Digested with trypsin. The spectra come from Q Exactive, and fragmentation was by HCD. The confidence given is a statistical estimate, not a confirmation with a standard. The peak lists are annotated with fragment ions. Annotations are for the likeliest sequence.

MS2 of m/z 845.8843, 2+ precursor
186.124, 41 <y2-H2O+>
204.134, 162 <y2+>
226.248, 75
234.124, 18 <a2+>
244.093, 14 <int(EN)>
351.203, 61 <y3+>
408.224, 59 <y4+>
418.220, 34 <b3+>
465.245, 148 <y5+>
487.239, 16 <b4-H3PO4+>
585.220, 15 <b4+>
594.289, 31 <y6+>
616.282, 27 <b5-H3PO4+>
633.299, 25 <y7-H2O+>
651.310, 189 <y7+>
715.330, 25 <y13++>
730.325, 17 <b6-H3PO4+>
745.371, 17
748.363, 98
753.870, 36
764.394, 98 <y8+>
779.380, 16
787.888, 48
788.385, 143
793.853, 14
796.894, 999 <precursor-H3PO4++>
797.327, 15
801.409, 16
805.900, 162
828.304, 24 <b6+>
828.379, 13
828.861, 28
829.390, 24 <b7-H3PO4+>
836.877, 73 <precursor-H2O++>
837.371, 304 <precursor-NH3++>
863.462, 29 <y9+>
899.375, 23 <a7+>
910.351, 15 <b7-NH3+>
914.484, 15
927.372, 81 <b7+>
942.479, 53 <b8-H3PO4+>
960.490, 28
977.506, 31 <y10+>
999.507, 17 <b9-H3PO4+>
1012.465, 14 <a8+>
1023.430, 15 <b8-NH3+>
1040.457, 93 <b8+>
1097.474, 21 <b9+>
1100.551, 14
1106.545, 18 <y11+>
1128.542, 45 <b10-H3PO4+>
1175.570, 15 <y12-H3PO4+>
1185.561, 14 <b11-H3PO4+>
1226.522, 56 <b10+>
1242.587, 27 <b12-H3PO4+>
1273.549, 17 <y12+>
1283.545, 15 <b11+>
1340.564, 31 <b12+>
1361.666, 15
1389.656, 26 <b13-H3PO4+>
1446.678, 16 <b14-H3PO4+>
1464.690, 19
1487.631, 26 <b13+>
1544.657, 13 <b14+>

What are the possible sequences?
NFRS(ph)ENVLGEGGFGK - 0.99

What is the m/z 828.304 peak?
The ion at m/z 828.304 is b6+, corresponding to the first 6 residues (NFRSEN), charge 1+.